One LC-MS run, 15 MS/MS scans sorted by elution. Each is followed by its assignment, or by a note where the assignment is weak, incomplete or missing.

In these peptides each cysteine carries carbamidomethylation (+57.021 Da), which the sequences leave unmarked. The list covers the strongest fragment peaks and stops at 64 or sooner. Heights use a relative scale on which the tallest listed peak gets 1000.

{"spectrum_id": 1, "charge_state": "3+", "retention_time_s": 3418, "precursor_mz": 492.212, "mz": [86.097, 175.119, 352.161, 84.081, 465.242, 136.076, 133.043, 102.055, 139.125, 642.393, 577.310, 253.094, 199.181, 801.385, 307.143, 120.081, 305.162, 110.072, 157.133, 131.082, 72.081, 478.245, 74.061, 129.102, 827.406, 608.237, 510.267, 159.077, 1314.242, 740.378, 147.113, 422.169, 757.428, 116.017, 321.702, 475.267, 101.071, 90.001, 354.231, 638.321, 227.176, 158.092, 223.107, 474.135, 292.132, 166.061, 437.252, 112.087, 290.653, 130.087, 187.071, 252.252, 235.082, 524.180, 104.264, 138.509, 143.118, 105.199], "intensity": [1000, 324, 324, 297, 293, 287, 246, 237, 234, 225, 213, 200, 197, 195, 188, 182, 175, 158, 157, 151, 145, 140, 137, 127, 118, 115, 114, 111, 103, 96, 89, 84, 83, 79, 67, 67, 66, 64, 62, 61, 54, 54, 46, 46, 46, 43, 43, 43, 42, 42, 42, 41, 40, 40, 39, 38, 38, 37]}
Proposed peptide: DHVLLCEGEDCK (99%)
Ion assignments: y1 at 147.113; y1(2+) at 74.061; y2 at 307.143; y3 at 422.169; y5 at 608.237; b2 at 253.094; b3 at 352.161; b4 at 465.242; y1-H2O at 129.102; y1-NH3 at 130.087; b2-H2O at 235.082; a4 at 437.252; V immonium at 72.081; K-NH3 immonium at 84.081; L/I immonium at 86.097; E immonium at 102.055; H immonium at 110.072; C(cam) immonium at 133.043

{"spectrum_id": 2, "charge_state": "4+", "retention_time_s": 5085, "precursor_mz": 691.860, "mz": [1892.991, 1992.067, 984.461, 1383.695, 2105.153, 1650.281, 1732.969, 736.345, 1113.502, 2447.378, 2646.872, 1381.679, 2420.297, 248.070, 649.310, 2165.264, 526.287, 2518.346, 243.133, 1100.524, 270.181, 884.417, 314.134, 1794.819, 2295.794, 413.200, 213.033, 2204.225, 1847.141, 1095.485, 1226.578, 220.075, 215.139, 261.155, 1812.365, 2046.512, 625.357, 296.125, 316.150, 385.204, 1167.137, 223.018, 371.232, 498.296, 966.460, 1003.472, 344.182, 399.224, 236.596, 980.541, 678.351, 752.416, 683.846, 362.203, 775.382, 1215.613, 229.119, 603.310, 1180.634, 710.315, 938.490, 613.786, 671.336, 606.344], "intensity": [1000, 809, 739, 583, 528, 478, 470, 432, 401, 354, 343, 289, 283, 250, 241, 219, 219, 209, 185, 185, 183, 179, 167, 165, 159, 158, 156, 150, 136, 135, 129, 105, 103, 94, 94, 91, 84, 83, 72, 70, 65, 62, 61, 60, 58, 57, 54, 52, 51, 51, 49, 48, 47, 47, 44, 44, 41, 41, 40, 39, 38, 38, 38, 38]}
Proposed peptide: SCPSEVLVCTTSPDRPGPPTRPLLK (90%)
Ion assignments: y16 at 1732.969; y17 at 1892.991; y18 at 1992.067; y19 at 2105.153; y20 at 2204.225; y21(2+) at 1167.137; y22 at 2420.297; b2 at 248.070; y17-NH3(2+) at 938.490; a2 at 220.075; internal-PSE-H2O at 296.125; internal-PSE at 314.134; internal-SEV at 316.150; internal-PSEV at 413.200; internal-PSEVL at 526.287; internal-PSEVLV at 625.357

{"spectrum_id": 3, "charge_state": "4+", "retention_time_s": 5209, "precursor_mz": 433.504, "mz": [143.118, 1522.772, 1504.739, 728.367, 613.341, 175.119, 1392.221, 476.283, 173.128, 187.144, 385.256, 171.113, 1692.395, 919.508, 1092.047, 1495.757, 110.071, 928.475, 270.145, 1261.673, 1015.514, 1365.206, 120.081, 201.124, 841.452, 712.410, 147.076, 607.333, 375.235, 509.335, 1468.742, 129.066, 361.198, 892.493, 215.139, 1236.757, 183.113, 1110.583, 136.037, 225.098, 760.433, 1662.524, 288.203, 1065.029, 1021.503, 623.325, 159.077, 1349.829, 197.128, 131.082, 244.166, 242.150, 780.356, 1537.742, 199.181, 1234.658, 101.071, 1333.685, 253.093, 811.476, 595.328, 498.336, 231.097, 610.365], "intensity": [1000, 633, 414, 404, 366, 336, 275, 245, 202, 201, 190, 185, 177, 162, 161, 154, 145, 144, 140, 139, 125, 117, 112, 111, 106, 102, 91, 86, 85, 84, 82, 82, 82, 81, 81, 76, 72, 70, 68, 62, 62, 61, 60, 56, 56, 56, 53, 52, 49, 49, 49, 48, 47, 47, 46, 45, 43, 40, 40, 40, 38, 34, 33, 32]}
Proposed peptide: QILEREHDLVLPIR (90%)
Ion assignments: y1 at 175.119; y2 at 288.203; y3 at 385.256; y4 at 498.336; b2 at 242.150; b8 at 1021.503; a1 at 101.071; H immonium at 110.071
Likely also present: GLLSSLDHTSIR [z=3] - b2 at 171.113; y3 at 375.235; y4 at 476.283; y5 at 613.341; y6 at 728.367; y7 at 841.452; y9 at 1015.514

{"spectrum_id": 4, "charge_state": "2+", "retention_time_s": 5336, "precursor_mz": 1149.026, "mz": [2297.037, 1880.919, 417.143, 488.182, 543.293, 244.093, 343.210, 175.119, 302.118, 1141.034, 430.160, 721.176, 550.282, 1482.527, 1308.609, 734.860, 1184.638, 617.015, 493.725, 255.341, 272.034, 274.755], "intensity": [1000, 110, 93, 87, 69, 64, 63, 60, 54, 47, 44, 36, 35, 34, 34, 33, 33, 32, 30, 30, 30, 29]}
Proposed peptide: (+42.01)-MQDAENVAAPEAAEERAEPAR (90%)
Ion assignments: y1 at 175.119; y3 at 343.210; y5 at 543.293; y10(2+) at 550.282; y18 at 1880.919; b2 at 302.118; b3 at 417.143; b4 at 488.182; y12-NH3 at 1308.609; internal-DAEN at 430.160

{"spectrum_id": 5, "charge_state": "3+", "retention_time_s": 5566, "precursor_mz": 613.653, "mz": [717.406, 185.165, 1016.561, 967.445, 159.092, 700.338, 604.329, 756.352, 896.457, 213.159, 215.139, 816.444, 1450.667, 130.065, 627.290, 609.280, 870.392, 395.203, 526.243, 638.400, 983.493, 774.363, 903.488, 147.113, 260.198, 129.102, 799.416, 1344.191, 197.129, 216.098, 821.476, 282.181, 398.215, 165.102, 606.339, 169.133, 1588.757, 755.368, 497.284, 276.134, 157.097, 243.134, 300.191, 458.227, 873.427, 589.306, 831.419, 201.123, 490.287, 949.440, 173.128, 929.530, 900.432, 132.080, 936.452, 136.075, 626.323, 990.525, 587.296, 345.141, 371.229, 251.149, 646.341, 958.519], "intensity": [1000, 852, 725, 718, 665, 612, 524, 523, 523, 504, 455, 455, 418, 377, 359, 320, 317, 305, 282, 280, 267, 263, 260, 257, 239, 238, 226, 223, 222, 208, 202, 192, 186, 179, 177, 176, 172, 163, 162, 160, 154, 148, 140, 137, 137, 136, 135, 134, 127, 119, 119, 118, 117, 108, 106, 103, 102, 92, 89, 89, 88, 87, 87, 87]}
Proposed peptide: ELLHNQNSWLNTELK (99%)
Ion assignments: y1 at 147.113; y2 at 260.198; y4 at 490.287; y5 at 604.329; y7 at 903.488; y8 at 990.525; b2 at 243.134; b8 at 936.452; y1-H2O at 129.102; y3-H2O at 371.229; b5-H2O at 589.306; a2 at 215.139; internal-NTE at 345.141; internal-LNTE at 458.227; W immonium at 159.092

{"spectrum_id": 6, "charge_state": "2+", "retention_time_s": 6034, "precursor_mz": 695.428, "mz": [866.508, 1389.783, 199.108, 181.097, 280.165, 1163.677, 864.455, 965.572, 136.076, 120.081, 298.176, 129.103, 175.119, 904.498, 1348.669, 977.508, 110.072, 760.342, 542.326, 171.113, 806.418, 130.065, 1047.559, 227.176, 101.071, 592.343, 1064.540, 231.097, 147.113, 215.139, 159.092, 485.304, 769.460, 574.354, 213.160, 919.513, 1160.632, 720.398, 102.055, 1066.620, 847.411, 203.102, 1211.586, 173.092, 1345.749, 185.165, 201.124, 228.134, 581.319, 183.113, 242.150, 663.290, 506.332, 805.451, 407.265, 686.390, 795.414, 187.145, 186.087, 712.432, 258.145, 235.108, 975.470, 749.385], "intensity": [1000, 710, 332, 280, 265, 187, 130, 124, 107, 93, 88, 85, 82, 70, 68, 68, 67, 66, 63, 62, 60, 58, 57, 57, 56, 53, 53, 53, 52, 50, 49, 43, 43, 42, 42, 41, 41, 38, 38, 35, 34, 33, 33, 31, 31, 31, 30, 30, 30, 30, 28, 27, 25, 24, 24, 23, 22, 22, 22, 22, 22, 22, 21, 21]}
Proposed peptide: LLPTVPGGLGPIQK (99%)
Ion assignments: y1 at 147.113; y4 at 485.304; y5 at 542.326; y7 at 712.432; y8 at 769.460; y9 at 866.508; y10 at 965.572; y11 at 1066.620; y12 at 1163.677; b2 at 227.176; y1-H2O at 129.103; y2-NH3 at 258.145; b4-H2O at 407.265; b5-H2O at 506.332; internal-GGL at 228.134; internal-PTV-H2O at 280.165; internal-PTV at 298.176; Q immonium at 101.071

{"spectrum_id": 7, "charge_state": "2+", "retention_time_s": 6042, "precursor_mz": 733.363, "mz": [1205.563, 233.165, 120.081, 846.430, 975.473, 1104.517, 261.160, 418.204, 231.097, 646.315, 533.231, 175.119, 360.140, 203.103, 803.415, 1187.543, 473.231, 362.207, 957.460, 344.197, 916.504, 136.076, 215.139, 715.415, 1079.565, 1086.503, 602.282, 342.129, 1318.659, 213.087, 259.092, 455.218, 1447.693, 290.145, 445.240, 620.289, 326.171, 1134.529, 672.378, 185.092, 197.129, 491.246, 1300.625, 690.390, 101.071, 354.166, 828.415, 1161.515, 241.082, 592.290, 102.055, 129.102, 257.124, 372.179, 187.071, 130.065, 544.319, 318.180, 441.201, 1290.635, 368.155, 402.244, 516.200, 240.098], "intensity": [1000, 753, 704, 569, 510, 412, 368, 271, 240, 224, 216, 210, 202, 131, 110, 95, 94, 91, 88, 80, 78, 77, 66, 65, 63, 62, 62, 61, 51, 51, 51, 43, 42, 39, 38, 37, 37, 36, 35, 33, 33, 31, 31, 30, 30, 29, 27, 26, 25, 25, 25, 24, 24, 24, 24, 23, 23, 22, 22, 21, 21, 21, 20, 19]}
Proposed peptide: FLTEELSLDQDR (99%)
Ion assignments: y1 at 175.119; y2 at 290.145; y3 at 418.204; y4 at 533.231; y5 at 646.315; y7 at 846.430; y8 at 975.473; y9 at 1104.517; y10 at 1205.563; b2 at 261.160; b3 at 362.207; b4 at 491.246; b5 at 620.289; y4-NH3 at 516.200; y7-H2O at 828.415; y8-H2O at 957.460; y9-H2O at 1086.503; y10-H2O at 1187.543; y11-H2O at 1300.625; b3-H2O at 344.197; b5-H2O at 602.282; a2 at 233.165; internal-LT-H2O at 197.129; internal-TE-CO at 203.103; internal-TE-H2O at 213.087; internal-LT at 215.139; internal-TE at 231.097; internal-EE-H2O at 241.082; internal-EE at 259.092; internal-TEE-H2O at 342.129; internal-EEL-H2O at 354.166; internal-TEE at 360.140; internal-EEL at 372.179; Q immonium at 101.071; E immonium at 102.055; F immonium at 120.081

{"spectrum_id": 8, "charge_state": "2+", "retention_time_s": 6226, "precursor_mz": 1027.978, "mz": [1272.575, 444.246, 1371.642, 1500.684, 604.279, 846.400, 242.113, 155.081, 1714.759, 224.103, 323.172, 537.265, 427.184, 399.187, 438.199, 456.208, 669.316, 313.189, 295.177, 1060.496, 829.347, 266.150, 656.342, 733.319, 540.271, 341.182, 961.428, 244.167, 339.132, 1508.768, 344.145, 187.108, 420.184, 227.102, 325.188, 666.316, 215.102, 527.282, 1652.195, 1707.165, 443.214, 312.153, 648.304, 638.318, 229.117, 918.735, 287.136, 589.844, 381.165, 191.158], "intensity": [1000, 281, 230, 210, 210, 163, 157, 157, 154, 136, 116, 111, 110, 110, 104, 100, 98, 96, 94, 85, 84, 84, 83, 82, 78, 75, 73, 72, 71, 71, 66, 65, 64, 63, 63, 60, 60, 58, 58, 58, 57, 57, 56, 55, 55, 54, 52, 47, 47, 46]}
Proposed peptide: GPSVDVEVPDVDLECPEAK (99%)
Ion assignments: y4 at 444.246; y5 at 604.279; y6 at 733.319; y7 at 846.400; y8 at 961.428; y9 at 1060.496; y11 at 1272.575; y12 at 1371.642; y13 at 1500.684; b2 at 155.081; b3 at 242.113; b4 at 341.182; b5 at 456.208; b3-H2O at 224.103; b4-H2O at 323.172; b5-H2O at 438.199; b6-H2O at 537.265; a4 at 313.189; internal-SV at 187.108; internal-VD at 215.102; internal-PE at 227.102; internal-VE at 229.117; internal-VPD at 312.153; internal-DVE at 344.145; internal-PSVD at 399.187; internal-PDVD at 427.184; internal-VDVE at 443.214

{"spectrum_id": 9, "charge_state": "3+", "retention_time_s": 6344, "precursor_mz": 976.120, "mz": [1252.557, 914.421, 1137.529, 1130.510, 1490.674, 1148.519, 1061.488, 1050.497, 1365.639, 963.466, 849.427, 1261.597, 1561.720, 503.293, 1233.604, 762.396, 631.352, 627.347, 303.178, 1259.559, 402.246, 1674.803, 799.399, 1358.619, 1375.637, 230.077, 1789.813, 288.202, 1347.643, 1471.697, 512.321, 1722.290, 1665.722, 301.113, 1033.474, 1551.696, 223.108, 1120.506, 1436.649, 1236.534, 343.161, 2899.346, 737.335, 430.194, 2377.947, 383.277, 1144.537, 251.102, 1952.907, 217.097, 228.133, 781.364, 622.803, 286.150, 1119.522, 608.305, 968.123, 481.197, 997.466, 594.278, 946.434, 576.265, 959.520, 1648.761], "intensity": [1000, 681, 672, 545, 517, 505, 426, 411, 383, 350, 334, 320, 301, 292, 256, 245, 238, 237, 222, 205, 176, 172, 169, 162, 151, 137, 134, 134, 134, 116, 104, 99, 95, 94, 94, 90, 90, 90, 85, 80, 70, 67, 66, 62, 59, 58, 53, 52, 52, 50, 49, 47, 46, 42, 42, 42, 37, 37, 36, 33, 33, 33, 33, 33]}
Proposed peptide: RLLEDGDDFSLNDALDSSNSMQTVQR (99%)
Ion assignments: y2 at 303.178; y3 at 402.246; y4 at 503.293; y5 at 631.352; y6 at 762.396; y7 at 849.427; y8 at 963.466; y9 at 1050.497; y10 at 1137.529; y11 at 1252.557; y12 at 1365.639; y14 at 1551.696; y15 at 1665.722; b3 at 383.277; b4 at 512.321; b5 at 627.347; b7 at 799.399; b8 at 914.421; b9 at 1061.488; b10 at 1148.519; b11 at 1261.597; b12 at 1375.637; b13 at 1490.674; b14 at 1561.720; b14(2+) at 781.364; b15 at 1674.803; b16 at 1789.813; y2-NH3 at 286.150; y8-NH3 at 946.434; y9-NH3 at 1033.474; y10-H2O at 1119.522; y10-NH3 at 1120.506; y12-H2O at 1347.643; b10-H2O at 1130.510; b11-NH3(2+) at 622.803; b12-NH3 at 1358.619; b13-NH3(2+) at 737.335; a11 at 1233.604; internal-LN at 228.133; internal-ND at 230.077; internal-NDA at 301.113; internal-LND at 343.161; internal-SLND at 430.194

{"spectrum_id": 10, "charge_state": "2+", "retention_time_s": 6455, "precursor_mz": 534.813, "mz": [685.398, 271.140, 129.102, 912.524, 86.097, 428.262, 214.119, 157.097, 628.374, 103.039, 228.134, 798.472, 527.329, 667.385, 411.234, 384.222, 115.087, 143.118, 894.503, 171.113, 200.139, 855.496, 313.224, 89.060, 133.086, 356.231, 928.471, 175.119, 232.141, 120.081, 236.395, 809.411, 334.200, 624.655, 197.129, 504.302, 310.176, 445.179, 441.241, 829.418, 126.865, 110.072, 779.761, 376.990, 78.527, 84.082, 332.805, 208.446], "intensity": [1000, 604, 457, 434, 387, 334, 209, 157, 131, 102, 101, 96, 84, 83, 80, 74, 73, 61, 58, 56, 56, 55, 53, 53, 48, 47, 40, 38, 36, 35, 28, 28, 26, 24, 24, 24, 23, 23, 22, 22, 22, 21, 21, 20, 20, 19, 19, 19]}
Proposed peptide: VNGIQLTAPR (85%)
Ion assignments: y1 at 175.119; y6 at 685.398; y7 at 798.472; y8 at 855.496; y8(2+) at 428.262; b2 at 214.119; b3 at 271.140; b4 at 384.222; b9 at 894.503; y6-H2O at 667.385; y6-H2O(2+) at 334.200; a4 at 356.231; internal-GI-CO at 143.118; internal-GI at 171.113; L/I immonium at 86.097

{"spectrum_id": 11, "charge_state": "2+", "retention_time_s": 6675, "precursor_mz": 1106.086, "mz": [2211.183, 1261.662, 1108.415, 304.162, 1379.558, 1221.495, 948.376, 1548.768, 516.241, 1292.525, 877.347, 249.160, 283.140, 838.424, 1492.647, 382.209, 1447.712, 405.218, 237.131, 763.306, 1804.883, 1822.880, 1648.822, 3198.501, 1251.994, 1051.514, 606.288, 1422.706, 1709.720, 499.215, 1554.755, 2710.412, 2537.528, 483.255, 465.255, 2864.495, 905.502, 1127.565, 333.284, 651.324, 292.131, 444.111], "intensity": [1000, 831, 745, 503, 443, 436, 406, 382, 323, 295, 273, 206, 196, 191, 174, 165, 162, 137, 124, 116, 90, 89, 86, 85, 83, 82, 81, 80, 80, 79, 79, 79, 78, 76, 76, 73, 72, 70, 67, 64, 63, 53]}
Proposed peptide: APLPNAVTWPLVNSESTSVTK (60%)
Ion assignments: y8 at 838.424; y10 at 1051.514; y12 at 1261.662; y14 at 1548.768
Likely also present: LYQNSPLSSHPVVALSELSALCANSCPDER [z=3] - y2 at 304.162; y4 at 516.241; b5 at 606.288; y6 at 763.306; y7 at 877.347; y9 at 1108.415; y10 at 1221.495; y13 at 1492.647

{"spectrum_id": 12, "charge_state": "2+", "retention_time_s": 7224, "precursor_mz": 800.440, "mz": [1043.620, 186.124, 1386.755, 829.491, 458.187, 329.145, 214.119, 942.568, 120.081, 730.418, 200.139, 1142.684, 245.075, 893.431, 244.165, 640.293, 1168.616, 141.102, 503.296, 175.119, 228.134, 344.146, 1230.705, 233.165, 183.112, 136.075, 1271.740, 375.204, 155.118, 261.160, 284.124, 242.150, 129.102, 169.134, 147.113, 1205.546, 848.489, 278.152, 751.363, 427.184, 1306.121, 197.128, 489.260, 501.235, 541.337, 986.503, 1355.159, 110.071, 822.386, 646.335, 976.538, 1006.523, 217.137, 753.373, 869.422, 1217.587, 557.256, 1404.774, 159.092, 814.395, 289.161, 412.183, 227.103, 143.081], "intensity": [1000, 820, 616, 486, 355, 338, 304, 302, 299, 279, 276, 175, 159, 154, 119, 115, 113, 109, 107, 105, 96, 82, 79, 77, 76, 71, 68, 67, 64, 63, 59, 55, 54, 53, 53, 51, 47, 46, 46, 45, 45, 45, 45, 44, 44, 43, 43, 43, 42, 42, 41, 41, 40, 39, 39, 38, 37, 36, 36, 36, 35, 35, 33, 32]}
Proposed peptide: QEAEVNKVKAIENK (90%)
Ion assignments: y1 at 147.113; y2 at 261.160; y9 at 1043.620; y10 at 1142.684; y11 at 1271.740; b3 at 329.145; b4 at 458.187; b5 at 557.256; y1-H2O at 129.102

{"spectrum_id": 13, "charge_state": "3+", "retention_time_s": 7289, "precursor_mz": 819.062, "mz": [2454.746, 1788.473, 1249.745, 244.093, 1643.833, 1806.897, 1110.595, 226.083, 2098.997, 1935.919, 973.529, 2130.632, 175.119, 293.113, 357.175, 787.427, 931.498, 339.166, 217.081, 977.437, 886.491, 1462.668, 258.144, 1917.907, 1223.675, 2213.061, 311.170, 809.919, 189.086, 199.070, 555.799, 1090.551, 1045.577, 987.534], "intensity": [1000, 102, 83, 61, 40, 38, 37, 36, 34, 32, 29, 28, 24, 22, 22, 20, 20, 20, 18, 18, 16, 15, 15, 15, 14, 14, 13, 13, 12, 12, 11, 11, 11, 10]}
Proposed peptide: ENLYEYGESFIHSVAVNEVQK (99%)
Ion assignments: y7 at 787.427; y8 at 886.491; y9 at 973.529; y10 at 1110.595; y10(2+) at 555.799; y11 at 1223.675; y15 at 1643.833; y16 at 1806.897; y17 at 1935.919; y18 at 2098.997; b2 at 244.093; b3 at 357.175; y2-NH3 at 258.144; y17-H2O at 1917.907; b2-H2O at 226.083; b3-H2O at 339.166

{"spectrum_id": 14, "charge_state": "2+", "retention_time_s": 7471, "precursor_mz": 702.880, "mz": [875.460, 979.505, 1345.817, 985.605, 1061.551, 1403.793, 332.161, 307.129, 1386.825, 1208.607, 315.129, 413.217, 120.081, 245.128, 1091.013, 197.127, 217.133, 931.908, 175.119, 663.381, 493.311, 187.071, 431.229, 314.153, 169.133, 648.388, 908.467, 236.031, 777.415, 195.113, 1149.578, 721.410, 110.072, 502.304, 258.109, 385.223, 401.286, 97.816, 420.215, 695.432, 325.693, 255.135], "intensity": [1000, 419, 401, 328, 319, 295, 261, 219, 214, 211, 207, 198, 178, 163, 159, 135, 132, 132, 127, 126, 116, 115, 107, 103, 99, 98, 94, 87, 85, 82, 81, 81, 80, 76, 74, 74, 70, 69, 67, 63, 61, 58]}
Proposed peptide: VPFSVPDFDILR (99%)
Ion assignments: y1 at 175.119; y3 at 401.286; y5 at 663.381; y7 at 875.460; y9 at 1061.551; y10 at 1208.607; b2 at 197.127; b4 at 431.229; b4-H2O at 413.217; a2 at 169.133; internal-PFS at 332.161; F immonium at 120.081
Likely also present: DAAGIAMEAIAFAR [z=2] - b2 at 187.071; b3 at 258.109; b4 at 315.129; y8 at 908.467; y9 at 979.505

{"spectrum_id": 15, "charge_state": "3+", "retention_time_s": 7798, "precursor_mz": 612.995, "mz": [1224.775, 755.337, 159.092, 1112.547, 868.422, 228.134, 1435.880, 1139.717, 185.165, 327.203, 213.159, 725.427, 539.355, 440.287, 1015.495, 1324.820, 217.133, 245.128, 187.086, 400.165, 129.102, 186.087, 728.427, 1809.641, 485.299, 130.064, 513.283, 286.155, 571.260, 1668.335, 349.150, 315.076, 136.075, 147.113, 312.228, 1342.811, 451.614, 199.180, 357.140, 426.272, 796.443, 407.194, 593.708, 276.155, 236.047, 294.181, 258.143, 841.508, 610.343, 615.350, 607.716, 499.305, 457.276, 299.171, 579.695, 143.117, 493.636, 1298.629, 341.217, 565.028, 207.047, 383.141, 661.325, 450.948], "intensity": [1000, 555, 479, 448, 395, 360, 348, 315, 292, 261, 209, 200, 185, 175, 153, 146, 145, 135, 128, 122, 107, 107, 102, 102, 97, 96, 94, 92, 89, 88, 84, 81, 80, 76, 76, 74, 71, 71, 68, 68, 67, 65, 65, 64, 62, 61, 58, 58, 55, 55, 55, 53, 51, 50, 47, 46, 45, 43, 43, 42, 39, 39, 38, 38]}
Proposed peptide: IVVQVWPFLGQYMEK (99%)
Ion assignments: y1 at 147.113; y2 at 276.155; y3 at 407.194; y6 at 755.337; y7 at 868.422; y8 at 1015.495; y9 at 1112.547; y10 at 1298.629; b2 at 213.159; b3 at 312.228; b4 at 440.287; b5 at 539.355; b6 at 725.427; y1-H2O at 129.102; y2-H2O at 258.143; a2 at 185.165; internal-LGQ at 299.171; internal-VVQ at 327.203; internal-GQY at 349.150; internal-VVQV at 426.272; internal-VQVW at 513.283; Y immonium at 136.075; W immonium at 159.092

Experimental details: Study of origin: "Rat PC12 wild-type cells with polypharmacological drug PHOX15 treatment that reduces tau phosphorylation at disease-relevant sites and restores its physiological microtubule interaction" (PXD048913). Taxonomy: Rattus norvegicus. The study tests whether the 2-phenyloxazole compound PHOX15, which inhibits tau aggregation and the tau kinases GSK3β and Cdk5, changes protein levels and phosphorylation in neuronal cells. Neuronally differentiated rat PC12 cells were treated with PHOX15 or DMSO carrier and analysed by label-free proteomics and TiO2-enriched phosphoproteomics. NGF-differentiated PC12 cells were lysed in 8 M urea, reduced, alkylated and digested with trypsin/Lys-C; phosphopeptides were enriched with TiO2. Nano-LC on a PepMap C18 column, 180 min gradient, Q Exactive, label-free quantification. The sample was digested using trypsin. Acquisition instrument: Q Exactive.